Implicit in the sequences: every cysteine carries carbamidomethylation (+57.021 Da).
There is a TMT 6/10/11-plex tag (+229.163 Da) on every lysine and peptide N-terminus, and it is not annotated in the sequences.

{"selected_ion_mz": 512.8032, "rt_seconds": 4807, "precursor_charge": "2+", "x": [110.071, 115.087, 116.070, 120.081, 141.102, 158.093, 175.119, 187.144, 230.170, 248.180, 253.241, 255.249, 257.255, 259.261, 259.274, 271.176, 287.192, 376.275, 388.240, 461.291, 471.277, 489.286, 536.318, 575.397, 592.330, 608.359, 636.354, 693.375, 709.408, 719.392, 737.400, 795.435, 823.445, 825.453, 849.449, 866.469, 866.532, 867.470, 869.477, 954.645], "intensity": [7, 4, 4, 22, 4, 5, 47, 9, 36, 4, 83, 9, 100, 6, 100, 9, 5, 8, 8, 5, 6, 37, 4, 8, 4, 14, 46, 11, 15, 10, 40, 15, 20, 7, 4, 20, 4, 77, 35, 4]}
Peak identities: y1 at 175.119 | y4 at 536.318 | b1 at 287.192 | b2 at 388.240 | b3 at 489.286 | b4 at 636.354 | b5 at 737.400 | y1-NH3 at 158.093 | y2-NH3 at 271.176 | b3-H2O at 471.277 | b5-H2O at 719.392 | a3 at 461.291 | a4 at 608.359 | a5 at 709.408 | imm(F) at 120.081 | whole tag at 230.170
Candidate sequences:
* GTTFTIR | 0.99
PTMs: only the fixed ones; Calculated mass: 1023.5916 Da; Backbone bonds with an ion: 6 of 6; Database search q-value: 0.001; Organism: Mytilus galloprovincialis; Neutral mass: 1023.592 Da

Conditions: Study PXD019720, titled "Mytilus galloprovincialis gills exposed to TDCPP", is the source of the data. Organism(s): Mytilus galloprovincialis. Sample conditions: run type: fraction series; material: gills; mixed conditions: control, solvent control (acetone) and TDCPP 10 µg/L at 7 and 28 days; extract: high pH reversed-phase peptide fraction; fraction: fraction 6. Proteins were cut into peptides with trypsin. The experiment used LTQ Orbitrap Elite as its mass spectrometer.